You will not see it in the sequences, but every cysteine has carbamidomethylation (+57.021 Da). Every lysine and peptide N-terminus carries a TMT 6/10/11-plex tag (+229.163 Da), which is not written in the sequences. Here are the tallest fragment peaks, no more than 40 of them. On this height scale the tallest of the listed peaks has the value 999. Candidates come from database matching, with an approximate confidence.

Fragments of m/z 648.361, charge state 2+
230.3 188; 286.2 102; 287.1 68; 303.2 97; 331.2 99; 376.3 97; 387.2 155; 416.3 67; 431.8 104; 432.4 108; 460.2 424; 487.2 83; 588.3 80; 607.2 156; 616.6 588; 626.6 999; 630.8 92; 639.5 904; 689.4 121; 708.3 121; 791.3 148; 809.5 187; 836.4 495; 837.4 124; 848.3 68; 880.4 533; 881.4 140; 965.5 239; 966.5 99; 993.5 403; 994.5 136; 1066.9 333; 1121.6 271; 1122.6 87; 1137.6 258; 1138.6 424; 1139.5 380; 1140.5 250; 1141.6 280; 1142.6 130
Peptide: TEFTTALQR
Reliability: confident, 99%
Next best: none in contention
Modifications: only the fixed ones; Chemical formula: C54[13C]4H95N14[15N]O18; Share of listed intensity explained: 50%; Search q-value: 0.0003; Source protein: Hepatocyte growth factor receptor (MET, P08581); Taxon: Homo sapiens; Observed mass: 1294.707 Da; Residues whose order the peaks leave open: none
Fragment assignments:
230.3 188 ?; 286.2 102 ?; 287.1 68 ?; 303.2 97 a_1 or y_2; 331.2 99 b_1; 376.3 97 ?; 387.2 155 ?; 416.3 67 y_3; 431.8 104 ?; 432.4 108 ?; 460.2 424 b_2; 487.2 83 y_4; 588.3 80 y_5; 607.2 156 b_3; 616.6 588 ?; 626.6 999 ?; 630.8 92 ?; 639.5 904 parent-H2O 2+; 689.4 121 y_6; 708.3 121 b_4; 791.3 148 b_5-H2O; 809.5 187 ?; 836.4 495 y_7; 837.4 124 y_7 13C; 848.3 68 ?; 880.4 533 b_6; 881.4 140 b_6 13C; 965.5 239 y_8; 966.5 99 y_8 13C; 993.5 403 b_7; 994.5 136 b_7 13C; 1066.9 333 ?; 1121.6 271 b_8; 1122.6 87 b_8 13C; 1137.6 258 ?; 1138.6 424 ?; 1139.5 380 ?; 1140.5 250 ?; 1141.6 280 ?; 1142.6 130 ?

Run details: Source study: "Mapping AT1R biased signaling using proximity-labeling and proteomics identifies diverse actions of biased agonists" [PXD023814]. The biological source of the sample is Homo sapiens. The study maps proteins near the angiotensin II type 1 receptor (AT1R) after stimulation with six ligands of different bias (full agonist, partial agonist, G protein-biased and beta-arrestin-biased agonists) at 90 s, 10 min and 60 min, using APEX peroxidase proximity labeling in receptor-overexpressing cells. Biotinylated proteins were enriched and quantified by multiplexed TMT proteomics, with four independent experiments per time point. Conditions of this sample: material: cells (streptavidin-enriched proximity-labeled proteins); genotype: doxycycline-inducible AT1R-APEX overexpression; extract: biotin-streptavidin enrichment; method: TMT multiplexed labeling, Orbitrap. The sample was digested using trypsin. The experiment used CID for fragmentation. Low-resolution MS/MS; allow 0.5 m/z on fragment masses.